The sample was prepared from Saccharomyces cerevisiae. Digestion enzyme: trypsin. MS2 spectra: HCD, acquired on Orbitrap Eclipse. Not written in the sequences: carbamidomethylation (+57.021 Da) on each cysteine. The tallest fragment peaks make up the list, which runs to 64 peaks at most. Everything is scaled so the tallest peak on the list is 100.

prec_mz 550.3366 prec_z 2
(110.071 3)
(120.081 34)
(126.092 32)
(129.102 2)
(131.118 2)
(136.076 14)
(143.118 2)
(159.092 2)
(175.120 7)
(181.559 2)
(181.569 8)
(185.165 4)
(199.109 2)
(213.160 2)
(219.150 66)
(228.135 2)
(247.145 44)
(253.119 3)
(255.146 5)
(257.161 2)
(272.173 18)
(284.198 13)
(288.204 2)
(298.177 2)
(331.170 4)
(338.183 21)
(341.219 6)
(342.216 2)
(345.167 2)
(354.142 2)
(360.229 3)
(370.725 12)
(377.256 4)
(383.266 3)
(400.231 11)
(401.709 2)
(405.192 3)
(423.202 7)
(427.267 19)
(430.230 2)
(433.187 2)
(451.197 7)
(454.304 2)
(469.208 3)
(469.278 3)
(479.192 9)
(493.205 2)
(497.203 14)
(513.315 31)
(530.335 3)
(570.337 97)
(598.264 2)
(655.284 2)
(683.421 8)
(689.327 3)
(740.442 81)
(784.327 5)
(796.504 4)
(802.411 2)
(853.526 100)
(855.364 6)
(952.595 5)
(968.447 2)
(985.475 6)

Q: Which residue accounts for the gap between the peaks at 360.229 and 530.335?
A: The spacing of 170.106 matches lysine (K) with acetylation, whose residue mass is 170.106.

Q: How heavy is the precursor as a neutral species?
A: It is 1098.659 Da, since (m/z − 1.00728) × 2 gives that value.

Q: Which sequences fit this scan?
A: FVIK(ac)GIQPR
Probability correct: 99%

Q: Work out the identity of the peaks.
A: F immonium = 120.081, K(ac)-NH3 immonium = 126.092, K(ac) immonium = 143.118, y_1 = 175.120, int(VI-CO) = 185.165, int(VI) = 213.160, a_2 = 219.150, int(K(ac)G) = 228.135, b_2 = 247.145, y_2-NH3 = 255.146, y_4²⁺ = 257.161, y_2 = 272.173, int(IK(ac)) = 284.198, int(IK(ac)G) = 341.219, b_3-H2O = 342.216, b_3 = 360.229, y_6²⁺ = 370.725, int(VIK(ac)) = 383.266, y_3 = 400.231, y_7²⁺ = 427.267, int(IK(ac)GI) = 454.304, int(K(ac)GIQ) = 469.278, y_4 = 513.315, b_4 = 530.335, y_5 = 570.337, y_6 = 740.442, y_7 = 853.526, y_8 = 952.595